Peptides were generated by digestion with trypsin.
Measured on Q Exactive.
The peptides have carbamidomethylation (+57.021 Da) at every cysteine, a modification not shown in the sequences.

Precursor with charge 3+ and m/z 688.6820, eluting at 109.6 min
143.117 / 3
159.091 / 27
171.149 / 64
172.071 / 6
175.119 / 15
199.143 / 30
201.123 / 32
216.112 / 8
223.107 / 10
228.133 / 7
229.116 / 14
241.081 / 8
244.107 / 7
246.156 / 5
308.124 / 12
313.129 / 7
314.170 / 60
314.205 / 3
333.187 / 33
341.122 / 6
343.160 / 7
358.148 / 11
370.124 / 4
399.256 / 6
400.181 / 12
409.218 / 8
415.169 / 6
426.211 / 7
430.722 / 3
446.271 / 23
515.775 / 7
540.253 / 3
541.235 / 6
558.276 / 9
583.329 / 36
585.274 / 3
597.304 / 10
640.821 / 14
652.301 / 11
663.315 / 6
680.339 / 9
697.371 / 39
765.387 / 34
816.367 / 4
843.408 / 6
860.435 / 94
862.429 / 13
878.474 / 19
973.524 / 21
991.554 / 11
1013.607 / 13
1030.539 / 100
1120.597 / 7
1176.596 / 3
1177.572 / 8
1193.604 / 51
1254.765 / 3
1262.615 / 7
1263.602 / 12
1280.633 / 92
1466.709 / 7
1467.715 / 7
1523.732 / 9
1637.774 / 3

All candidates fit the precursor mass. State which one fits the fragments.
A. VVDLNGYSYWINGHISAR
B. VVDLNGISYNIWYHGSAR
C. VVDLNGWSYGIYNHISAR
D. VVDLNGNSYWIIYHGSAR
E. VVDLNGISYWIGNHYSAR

C. Matches among the b and y ions: 10 for A, 8 for B, 20 for C, 8 for D and 8 for E.

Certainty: confident, 99%
Ions assigned:
159.091 → imm. W
171.149 → a2
172.071 → int NG
175.119 → y1
199.143 → b2
201.123 → int IS
216.112 → int GW-CO
228.133 → int LN
229.116 → int DL
244.107 → int GW
246.156 → y2
308.124 → int SYG
314.170 → b3
333.187 → y3
343.160 → int DLN
358.148 → int NGW
400.181 → int DLNG
409.218 → int HISA
415.169 → int YNH
430.722 → y7++
446.271 → y4
515.775 → y9++
583.329 → y5
597.304 → y10++
640.821 → y11++
680.339 → y6-NH3
697.371 → y6
843.408 → y7-NH3
860.435 → y7
973.524 → y8
1030.539 → y9
1193.604 → y10
1262.615 → y11-H2O
1263.602 → y11-NH3
1280.633 → y11
1466.709 → y12
1467.715 → y12 isotope
1523.732 → y13
1637.774 → y14